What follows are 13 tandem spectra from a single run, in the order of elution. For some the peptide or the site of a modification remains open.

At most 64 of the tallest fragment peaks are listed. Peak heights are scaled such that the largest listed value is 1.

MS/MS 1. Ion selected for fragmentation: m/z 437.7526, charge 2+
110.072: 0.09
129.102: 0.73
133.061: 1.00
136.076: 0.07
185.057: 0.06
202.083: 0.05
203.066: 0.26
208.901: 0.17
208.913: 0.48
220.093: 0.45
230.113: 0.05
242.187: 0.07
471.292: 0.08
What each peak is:
y1+	133.061
y2+	220.093
b2+	242.187
b4+	471.292
y2-H2O+	202.083
y2-NH3+	203.066
internal-QT	230.113
Call: IKQTIASN (90%)
Calculated mass: 873.4920 Da; Precursor mass error: -1.5 ppm; Explained intensity: 55%; Precursor neutral mass: 873.491 Da; Residues whose order the peaks leave open: I1-K2, Q3-T4, I5-A6

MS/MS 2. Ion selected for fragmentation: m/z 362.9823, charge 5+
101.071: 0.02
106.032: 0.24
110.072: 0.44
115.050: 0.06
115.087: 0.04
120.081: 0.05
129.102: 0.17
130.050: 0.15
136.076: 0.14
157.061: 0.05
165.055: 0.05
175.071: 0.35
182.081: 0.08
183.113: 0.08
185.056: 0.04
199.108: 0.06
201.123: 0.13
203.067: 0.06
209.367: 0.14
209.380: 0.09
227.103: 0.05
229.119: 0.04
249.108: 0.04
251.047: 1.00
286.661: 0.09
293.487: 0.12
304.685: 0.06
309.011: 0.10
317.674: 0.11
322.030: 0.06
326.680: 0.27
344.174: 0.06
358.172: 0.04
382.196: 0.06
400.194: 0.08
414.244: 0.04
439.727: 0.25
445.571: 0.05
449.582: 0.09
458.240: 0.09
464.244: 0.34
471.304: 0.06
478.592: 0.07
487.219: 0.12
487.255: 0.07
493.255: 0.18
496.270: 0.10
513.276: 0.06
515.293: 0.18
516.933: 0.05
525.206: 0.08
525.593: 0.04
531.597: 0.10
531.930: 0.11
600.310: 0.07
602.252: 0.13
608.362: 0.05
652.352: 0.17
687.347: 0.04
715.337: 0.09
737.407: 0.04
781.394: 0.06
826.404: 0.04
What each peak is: none
Call: unassigned
Precursor neutral mass: 1809.875 Da

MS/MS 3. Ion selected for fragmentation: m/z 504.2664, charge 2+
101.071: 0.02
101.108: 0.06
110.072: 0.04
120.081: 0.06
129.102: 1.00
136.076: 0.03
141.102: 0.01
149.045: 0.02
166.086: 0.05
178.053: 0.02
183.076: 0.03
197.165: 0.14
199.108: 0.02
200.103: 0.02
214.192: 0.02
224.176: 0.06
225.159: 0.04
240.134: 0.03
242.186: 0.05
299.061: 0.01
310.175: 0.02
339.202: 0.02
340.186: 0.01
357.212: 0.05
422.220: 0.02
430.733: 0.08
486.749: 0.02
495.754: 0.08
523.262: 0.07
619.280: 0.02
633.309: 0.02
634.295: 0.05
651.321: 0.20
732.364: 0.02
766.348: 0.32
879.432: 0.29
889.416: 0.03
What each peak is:
y1+	166.086
y5+	523.262
y6+	651.321
y7+	766.348
y8+	879.432
b2+	242.186
b3+	357.212
y6-H2O+	633.309
y6-NH3+	634.295
b2-H2O+	224.176
b2-NH3+	225.159
b3-H2O+	339.202
b3-NH3+	340.186
a1+	101.108
a2+	214.192
precursor-NH3++	495.754
Q immonium	101.071
F immonium	120.081
Call: KLDQGRGSF (98%)
Calculated mass: 1006.5196 Da; Precursor mass error: -1.3 ppm; Explained intensity: 48%; Precursor neutral mass: 1006.518 Da; Residues whose order the peaks leave open: G5-S8

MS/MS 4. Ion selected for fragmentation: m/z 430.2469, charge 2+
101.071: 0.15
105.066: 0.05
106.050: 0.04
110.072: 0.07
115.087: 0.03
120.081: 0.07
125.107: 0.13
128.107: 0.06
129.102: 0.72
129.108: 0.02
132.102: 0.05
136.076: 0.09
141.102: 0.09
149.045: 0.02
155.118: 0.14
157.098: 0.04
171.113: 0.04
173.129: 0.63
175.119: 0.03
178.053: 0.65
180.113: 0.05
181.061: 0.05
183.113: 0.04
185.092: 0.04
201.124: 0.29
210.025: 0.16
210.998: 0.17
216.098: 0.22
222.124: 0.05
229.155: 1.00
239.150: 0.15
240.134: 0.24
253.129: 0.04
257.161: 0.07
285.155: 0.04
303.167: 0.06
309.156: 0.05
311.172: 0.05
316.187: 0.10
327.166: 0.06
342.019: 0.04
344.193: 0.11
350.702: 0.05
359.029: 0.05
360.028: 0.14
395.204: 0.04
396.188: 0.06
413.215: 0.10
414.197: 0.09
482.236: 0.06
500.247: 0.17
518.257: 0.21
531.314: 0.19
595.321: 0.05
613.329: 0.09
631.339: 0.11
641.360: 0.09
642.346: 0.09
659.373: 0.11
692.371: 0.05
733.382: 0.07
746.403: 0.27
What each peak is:
y1+	132.102
y2+	229.155
y3+	316.187
y5+	531.314
y6+	659.373
y7+	746.403
b2+	201.124
b6+	631.339
y6-H2O+	641.360
y6-NH3+	642.346
b2-H2O+	183.113
b3-H2O+	311.172
b6-H2O+	613.329
a2+	173.129
internal-KSS-H2O	285.155
internal-KSS	303.167
internal-SQK	344.193
Q immonium	101.071
Call: LSQKSSPL (98%)
Calculated mass: 858.4811 Da; Precursor mass error: -2.1 ppm; Explained intensity: 42%; Precursor neutral mass: 858.479 Da; Residues whose order the peaks leave open: K4-S5

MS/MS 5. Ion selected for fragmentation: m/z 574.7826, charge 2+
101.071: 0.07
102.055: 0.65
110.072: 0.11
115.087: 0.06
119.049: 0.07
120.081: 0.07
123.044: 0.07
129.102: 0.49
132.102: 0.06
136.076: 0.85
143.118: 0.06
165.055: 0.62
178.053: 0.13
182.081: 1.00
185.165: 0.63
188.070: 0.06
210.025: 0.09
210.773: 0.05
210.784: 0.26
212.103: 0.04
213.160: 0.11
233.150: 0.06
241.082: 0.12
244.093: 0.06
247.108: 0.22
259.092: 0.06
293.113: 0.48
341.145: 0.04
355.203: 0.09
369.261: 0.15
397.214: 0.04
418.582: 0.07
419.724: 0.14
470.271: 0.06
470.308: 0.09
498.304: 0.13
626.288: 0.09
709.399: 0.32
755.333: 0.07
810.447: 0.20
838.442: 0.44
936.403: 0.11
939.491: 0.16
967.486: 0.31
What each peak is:
y1+	182.081
y7+	936.403
b2+	213.160
b3+	369.261
b4+	498.304
b6+	709.399
b6++	355.203
b7+	838.442
b7++	419.724
b8+	967.486
y2-H2O+	293.113
a2+	185.165
a4+	470.308
a7+	810.447
a8+	939.491
internal-PN	212.103
internal-EE-H2O	241.082
internal-NE	244.093
internal-EE	259.092
internal-EPN	341.145
E immonium	102.055
Y immonium	136.076
Call: VIREPNEEY (95%)
Calculated mass: 1147.5510 Da; Precursor mass error: -0.3 ppm; Explained intensity: 68%; Precursor neutral mass: 1147.551 Da; Residues whose order the peaks leave open: V1-I2, P5-N6

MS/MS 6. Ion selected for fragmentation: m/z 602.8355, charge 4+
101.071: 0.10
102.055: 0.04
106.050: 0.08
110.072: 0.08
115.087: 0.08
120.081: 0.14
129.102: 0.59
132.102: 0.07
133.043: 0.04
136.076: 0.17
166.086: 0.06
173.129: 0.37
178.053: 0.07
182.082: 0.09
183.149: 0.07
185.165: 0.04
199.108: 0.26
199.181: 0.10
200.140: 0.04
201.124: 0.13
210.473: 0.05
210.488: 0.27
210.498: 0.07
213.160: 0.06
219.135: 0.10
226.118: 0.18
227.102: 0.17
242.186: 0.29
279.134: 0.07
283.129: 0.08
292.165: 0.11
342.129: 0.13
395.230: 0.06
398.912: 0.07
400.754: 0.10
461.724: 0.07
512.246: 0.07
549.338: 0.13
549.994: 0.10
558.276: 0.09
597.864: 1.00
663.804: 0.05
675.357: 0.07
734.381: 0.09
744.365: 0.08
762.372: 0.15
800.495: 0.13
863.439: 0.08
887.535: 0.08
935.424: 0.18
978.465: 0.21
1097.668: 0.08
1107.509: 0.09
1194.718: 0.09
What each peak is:
y1+	132.102
y7+	800.495
y7++	400.754
y8+	887.535
y10+	1097.668
y10++	549.338
y11+	1194.718
y11++	597.864
y11+++	398.912
b7+	762.372
b10++	558.276
b7-H2O+	744.365
a7+	734.381
internal-PPIS	395.230
Q immonium	101.071
E immonium	102.055
Call: RKESSSSPQQVPPISPVKRSTL (90%)
Calculated mass: 2407.3183 Da; Precursor mass error: -2.3 ppm; Explained intensity: 32%; Precursor neutral mass: 2407.313 Da; Residues whose order the peaks leave open: R1-S7, P8-Q10, P13-I14, P16-T21

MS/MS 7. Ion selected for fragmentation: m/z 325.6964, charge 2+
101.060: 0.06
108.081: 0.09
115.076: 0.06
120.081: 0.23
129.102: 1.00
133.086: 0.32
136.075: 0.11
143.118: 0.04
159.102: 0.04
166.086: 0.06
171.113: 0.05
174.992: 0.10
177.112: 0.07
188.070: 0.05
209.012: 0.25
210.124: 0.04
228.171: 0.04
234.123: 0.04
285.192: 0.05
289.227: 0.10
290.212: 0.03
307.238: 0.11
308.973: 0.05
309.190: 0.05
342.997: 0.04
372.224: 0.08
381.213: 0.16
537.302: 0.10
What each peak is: none
Call: no reliable match
Precursor neutral mass: 649.378 Da

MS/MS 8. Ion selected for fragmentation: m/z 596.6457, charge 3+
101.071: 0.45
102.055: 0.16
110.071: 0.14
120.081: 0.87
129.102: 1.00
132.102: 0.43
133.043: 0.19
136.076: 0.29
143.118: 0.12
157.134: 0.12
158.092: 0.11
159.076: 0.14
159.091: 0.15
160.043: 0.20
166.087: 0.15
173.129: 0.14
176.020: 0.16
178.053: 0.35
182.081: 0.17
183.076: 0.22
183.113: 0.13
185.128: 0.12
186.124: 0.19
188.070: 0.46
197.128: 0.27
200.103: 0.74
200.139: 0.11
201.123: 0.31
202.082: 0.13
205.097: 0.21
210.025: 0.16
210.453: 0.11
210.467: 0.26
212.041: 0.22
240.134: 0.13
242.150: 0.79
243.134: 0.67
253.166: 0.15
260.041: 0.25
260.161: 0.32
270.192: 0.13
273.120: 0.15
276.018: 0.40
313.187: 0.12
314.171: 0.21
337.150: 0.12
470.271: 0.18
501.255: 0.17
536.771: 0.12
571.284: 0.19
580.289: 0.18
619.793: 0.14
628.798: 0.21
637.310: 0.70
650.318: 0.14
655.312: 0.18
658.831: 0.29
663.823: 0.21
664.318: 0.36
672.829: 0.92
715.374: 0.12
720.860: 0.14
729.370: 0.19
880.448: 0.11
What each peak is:
y1+	132.102
y2+	260.161
b2+	270.192
b4+	470.271
b10++	501.255
b11++	536.771
b12++	580.289
b13++	637.310
b14++	672.829
b15++	729.370
y2-H2O+	242.150
y2-NH3+	243.134
y3-H2O+	313.187
y3-NH3+	314.171
b2-NH3+	253.166
b12-H2O++	571.284
b13-NH3++	628.798
b14-H2O++	663.823
b14-NH3++	664.318
b15-NH3++	720.860
internal-GSG	202.082
internal-ASN	273.120
Q immonium	101.071
E immonium	102.055
Call: IRAEKSGSGDASNALAQL (99%)
Calculated mass: 1786.9173 Da; Precursor mass error: -1.2 ppm; Explained intensity: 43%; Precursor neutral mass: 1786.915 Da; Residues whose order the peaks leave open: I1-R2, A3-E4, K5-D10

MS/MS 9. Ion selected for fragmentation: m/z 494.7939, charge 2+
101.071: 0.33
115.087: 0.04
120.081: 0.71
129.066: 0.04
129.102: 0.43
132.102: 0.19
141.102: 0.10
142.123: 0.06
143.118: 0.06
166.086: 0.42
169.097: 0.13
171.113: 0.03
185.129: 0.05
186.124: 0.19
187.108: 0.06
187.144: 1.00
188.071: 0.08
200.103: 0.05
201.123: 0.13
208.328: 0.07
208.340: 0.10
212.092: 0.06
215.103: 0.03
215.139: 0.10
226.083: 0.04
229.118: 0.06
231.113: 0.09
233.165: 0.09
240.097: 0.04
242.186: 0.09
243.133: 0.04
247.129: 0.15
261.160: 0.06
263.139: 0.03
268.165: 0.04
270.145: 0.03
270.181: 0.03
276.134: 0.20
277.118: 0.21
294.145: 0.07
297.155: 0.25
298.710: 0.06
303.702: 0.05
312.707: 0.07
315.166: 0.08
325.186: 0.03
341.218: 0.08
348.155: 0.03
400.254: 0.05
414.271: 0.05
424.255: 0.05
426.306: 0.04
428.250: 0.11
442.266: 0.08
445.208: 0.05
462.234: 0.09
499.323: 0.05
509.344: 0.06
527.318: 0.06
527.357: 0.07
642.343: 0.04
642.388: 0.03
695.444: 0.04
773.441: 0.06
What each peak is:
y1+	166.086
y2+	294.145
y4+	462.234
b2+	242.186
b4+	426.306
b5+	527.357
b6++	312.707
b7+	695.444
y2-H2O+	276.134
y2-NH3+	277.118
y3-NH3+	348.155
y4-NH3+	445.208
b5-H2O+	509.344
b6-H2O++	303.702
internal-ATP	270.145
internal-PAQ	297.155
internal-KLAT	414.271
Q immonium	101.071
F immonium	120.081
Call: LKLATPAQF (95%)
Calculated mass: 987.5753 Da; Precursor mass error: -2.1 ppm; Explained intensity: 39%; Precursor neutral mass: 987.573 Da; Residues whose order the peaks leave open: L1-K2, L3-A4

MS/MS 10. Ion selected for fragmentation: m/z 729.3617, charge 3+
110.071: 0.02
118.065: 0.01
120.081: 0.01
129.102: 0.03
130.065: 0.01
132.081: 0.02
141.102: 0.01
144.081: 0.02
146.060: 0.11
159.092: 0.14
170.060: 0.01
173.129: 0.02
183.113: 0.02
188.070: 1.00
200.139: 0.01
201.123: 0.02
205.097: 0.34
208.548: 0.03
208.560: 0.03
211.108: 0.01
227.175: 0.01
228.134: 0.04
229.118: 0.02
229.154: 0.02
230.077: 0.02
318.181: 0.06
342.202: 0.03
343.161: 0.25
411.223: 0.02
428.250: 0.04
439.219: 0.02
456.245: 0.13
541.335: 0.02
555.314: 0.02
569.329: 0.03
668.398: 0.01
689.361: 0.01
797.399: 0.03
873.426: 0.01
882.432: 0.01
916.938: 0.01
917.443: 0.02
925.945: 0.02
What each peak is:
y1+	205.097
y2+	318.181
b2+	228.134
b3+	343.161
b4+	456.245
b5+	569.329
b6+	668.398
b12++	689.361
b14++	797.399
b2-NH3+	211.108
b4-NH3+	439.219
b16-H2O++	882.432
b17-H2O++	925.945
a2+	200.139
a4+	428.250
a5+	541.335
internal-SL-CO	173.129
internal-SL-H2O	183.113
internal-SL	201.123
internal-LI	227.175
internal-DL	229.118
internal-ND	230.077
internal-DLI	342.202
H immonium	110.071
W immonium	159.092
Call: INDLIVKSNQHDTDSTSLW (99%)
Calculated mass: 2185.0651 Da; Precursor mass error: -0.8 ppm; Explained intensity: 49%; Precursor neutral mass: 2185.063 Da; Residues whose order the peaks leave open: I1-N2, K7-D12, T13-D14, S15-S17

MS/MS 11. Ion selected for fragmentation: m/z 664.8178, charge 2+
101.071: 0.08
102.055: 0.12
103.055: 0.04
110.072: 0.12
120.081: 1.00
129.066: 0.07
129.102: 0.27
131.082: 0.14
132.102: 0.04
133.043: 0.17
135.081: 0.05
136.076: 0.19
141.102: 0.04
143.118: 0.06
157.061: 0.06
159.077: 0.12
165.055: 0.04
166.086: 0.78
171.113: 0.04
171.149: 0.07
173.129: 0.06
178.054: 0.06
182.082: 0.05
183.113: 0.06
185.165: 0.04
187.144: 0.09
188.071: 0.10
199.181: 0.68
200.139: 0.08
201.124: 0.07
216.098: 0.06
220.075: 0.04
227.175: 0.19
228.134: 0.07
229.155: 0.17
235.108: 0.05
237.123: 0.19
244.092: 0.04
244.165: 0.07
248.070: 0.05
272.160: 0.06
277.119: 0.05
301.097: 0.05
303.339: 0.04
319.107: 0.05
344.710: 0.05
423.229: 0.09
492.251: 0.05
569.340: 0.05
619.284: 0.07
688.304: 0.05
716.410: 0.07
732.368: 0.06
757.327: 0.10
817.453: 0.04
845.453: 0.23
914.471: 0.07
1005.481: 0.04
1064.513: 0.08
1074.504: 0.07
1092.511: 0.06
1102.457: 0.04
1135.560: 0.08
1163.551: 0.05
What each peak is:
y1+	166.086
y2+	237.123
y9+	1102.457
b2+	227.175
b5+	569.340
b6+	716.410
b7+	845.453
b7++	423.229
b8+	1005.481
b9+	1092.511
b10+	1163.551
b9-H2O+	1074.504
a2+	199.181
a7+	817.453
a9+	1064.513
a10+	1135.560
internal-SA-CO	131.082
internal-SA	159.077
internal-C(+57.02)S-CO	220.075
internal-C(+57.02)S	248.070
internal-FE	277.119
internal-C(+57.02)SA-H2O	301.097
internal-C(+57.02)SA	319.107
E immonium	102.055
F immonium	120.081
C(cam) immonium	133.043
Call: LIARDFEC(+57.02)SAF (98%)
Calculated mass: 1327.6231 Da; Precursor mass error: -1.5 ppm; Explained intensity: 62%; Precursor neutral mass: 1327.621 Da; Residues whose order the peaks leave open: A3-D5

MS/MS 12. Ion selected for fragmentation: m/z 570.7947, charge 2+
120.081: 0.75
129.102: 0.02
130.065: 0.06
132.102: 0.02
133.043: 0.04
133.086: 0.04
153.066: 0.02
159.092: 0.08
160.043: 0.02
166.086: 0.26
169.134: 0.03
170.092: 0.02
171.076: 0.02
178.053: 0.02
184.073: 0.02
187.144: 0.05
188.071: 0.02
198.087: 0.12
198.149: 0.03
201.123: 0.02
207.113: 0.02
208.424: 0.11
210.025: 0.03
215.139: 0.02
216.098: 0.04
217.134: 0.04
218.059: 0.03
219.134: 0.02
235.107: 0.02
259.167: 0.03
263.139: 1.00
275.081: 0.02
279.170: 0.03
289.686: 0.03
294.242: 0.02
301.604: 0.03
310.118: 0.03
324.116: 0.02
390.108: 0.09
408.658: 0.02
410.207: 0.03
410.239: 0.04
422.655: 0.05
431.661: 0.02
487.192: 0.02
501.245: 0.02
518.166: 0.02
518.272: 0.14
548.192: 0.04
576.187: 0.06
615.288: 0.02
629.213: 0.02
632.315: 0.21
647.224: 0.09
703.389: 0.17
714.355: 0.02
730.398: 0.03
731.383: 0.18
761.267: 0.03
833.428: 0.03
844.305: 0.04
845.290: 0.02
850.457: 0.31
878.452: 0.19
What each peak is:
y1+	166.086
y2+	263.139
y3+	410.207
b4+	518.272
b5+	632.315
b6+	731.383
b7+	878.452
b4-NH3+	501.245
b5-NH3+	615.288
b6-NH3+	714.355
a6+	703.389
a7+	850.457
F immonium	120.081
Call: RFVDNVFPF (90%)
Calculated mass: 1139.5764 Da; Precursor mass error: -1.3 ppm; Explained intensity: 65%; Precursor neutral mass: 1139.575 Da; Residues whose order the peaks leave open: R1-D4

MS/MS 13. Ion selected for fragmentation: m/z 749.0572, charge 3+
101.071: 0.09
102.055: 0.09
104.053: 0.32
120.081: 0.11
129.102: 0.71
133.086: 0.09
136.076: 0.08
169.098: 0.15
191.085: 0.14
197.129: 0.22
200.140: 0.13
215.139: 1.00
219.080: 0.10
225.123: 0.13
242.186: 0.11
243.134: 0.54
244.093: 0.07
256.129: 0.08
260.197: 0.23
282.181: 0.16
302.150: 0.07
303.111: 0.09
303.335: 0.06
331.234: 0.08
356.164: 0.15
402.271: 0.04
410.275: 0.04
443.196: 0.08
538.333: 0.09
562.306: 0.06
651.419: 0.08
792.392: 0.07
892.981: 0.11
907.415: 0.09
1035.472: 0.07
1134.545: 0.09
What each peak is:
y2+	260.197
y3+	331.234
y4+	402.271
y5+	562.306
y7+	792.392
y8+	907.415
y9+	1035.472
y10+	1134.545
y16++	892.981
b2+	243.134
y2-H2O+	242.186
b2-H2O+	225.123
b3-H2O+	356.164
b4-H2O+	443.196
a1+	102.055
a2+	215.139
internal-PA	169.098
internal-MS-CO	191.085
internal-AK	200.140
internal-MS	219.080
internal-QD	244.093
internal-SPA	256.129
internal-PAL	282.181
internal-C(+57.02)AA	303.111
internal-PALK	410.275
internal-PALKQ	538.333
internal-PALKQI	651.419
Q immonium	101.071
M immonium	104.053
Call: ELMSPALKQIVQDTEC(+57.02)AAKL (99%)
Calculated mass: 2244.1494 Da; Precursor mass error: +0.2 ppm; Explained intensity: 77%; Precursor neutral mass: 2244.150 Da; Residues whose order the peaks leave open: E1-L2, M3-S4, P5-I10, T14-E15, K19-L20

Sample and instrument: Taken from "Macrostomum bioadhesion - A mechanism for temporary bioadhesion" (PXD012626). The material is from Macrostomum lignano. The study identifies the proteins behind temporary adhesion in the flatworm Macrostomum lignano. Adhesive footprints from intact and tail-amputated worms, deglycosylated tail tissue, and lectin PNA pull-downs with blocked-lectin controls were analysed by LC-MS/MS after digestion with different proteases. Sample details: strain: DV1; material: adhesive footprints. Peptides were produced with chymotrypsin as the protease. MS/MS on Q Exactive, fragmentation by HCD.